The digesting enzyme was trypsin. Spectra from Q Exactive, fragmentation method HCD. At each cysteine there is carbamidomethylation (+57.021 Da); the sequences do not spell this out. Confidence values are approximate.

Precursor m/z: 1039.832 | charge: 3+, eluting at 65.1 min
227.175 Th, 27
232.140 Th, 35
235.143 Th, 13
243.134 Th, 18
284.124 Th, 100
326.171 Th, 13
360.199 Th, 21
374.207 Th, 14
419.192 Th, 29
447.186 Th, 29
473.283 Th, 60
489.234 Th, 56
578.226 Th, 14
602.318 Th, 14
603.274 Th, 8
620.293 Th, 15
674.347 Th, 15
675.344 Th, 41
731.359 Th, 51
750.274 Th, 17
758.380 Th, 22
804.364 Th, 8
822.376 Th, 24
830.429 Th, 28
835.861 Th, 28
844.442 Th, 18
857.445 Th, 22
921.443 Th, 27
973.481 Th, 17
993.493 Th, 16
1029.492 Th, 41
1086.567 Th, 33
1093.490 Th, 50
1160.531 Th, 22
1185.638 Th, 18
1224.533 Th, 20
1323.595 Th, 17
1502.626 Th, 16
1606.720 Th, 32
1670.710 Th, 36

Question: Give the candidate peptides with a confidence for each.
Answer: ILEPIYDLEVYVPADYMGDVM[Oxidation]SDLQGR - very strong

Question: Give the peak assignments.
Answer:
  227.175 b(2)
  232.140 y(2)
  243.134 int. LE
  284.124 int. PAD
  360.199 y(3)
  374.207 int. PIY
  447.186 int. PADY
  473.283 y(4)
  489.234 int. PIYD
  578.226 int. PADYM
  602.318 int. PIYDL
  675.344 y(6)
  731.359 int. PIYDLE
  758.380 y(7)-CH4SO
  804.364 y(7)-H2O
  822.376 y(7)
  835.861 y(15) 2+
  844.442 b(7)
  857.445 y(8)-CH4SO
  921.443 y(8)
  1029.492 y(10)-CH4SO
  1086.567 b(9)
  1093.490 y(10)
  1160.531 y(11)-CH4SO
  1185.638 b(10)
  1224.533 y(11)
  1323.595 y(12)-CH4SO
  1502.626 y(13)
  1606.720 y(15)-CH4SO
  1670.710 y(15)

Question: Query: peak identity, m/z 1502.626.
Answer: m/z 1502.626 is assigned as y(13), that is, the last 13 residues (DYMGDVMSDLQGR), charge 1+.

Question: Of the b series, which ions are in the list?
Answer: b2, b7, b9 and b10.

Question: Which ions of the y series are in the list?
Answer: y2, y3, y4, y6, y7, y8, y10, y11, y13 and y15.